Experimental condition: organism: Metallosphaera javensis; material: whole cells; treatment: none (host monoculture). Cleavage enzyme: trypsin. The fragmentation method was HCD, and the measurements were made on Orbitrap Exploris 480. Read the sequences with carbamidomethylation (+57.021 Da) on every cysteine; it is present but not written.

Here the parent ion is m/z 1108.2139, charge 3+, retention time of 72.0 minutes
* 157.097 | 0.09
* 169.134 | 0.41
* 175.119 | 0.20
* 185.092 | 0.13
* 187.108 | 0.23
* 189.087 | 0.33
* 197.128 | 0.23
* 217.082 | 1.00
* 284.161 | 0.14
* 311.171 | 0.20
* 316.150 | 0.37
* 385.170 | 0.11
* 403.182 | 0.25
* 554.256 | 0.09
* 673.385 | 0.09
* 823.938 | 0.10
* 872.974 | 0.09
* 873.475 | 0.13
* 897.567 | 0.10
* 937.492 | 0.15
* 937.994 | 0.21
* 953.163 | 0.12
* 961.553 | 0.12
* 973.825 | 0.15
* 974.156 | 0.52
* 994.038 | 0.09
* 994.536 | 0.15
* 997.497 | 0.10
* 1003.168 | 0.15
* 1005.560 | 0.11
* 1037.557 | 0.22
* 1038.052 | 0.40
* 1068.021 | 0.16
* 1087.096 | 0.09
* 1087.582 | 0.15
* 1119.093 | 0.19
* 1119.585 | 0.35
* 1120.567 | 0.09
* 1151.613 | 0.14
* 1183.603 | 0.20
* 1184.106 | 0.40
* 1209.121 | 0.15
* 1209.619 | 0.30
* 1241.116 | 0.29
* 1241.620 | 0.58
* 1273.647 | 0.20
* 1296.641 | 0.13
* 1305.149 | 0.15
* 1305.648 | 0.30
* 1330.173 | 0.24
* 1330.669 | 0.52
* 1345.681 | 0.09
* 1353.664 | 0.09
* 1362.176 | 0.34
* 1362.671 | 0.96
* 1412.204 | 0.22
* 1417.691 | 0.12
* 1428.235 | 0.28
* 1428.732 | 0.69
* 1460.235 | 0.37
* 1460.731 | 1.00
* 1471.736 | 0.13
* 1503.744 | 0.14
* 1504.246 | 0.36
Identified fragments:
ion	m/z
y1	175.12
y9	961.55
y12++	673.39
y16++	872.97
y17++	937.49
y18++	994.04
y19++	1037.56
y20++	1119.09
y21++	1183.60
y22++	1241.12
y23++	1305.15
y24++	1362.67
y25++	1412.20
y26++	1460.73
y27++	1504.25
y27+++	1003.17
b2	217.08
b3	316.15
b4	403.18
y19-CH4SO++	1005.56
y21-CH4SO++	1151.61
y22-CH4SO++	1209.12
y23-NH3++	1296.64
y24-CH4SO++	1330.67
y24-H2O++	1353.66
y26-CH4SO++	1428.73
b4-H2O	385.17
a2	189.09
int. SP-CO	157.10
int. PV-CO	169.13
int. SP	185.09
int. VS	187.11
int. PV	197.13
int. VSP	284.16
y16++ isotope	873.48
y17++ isotope	937.99
y18++ isotope	994.54
y19++ isotope	1038.05
y20++ isotope	1119.59
y21++ isotope	1184.11
y22-CH4SO++ isotope	1209.62
y22++ isotope	1241.62
y23++ isotope	1305.65
Assignment: SEVSPVS[+27.9949]QDEYSIEVNADRLDM[+15.9949]LSLGGIVR
Confidence: probable, 90%
Could also be: -
Elemental formula: C140H228N38O53S
Calculated mass: 3321.6035 Da
Mass error: +4.9 ppm
Explained intensity: 77%
Backbone bonds with an ion: 16 of 29
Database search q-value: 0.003
Stretches of unproven order: S1-E2, V15-D18, R19-D21, M22-V29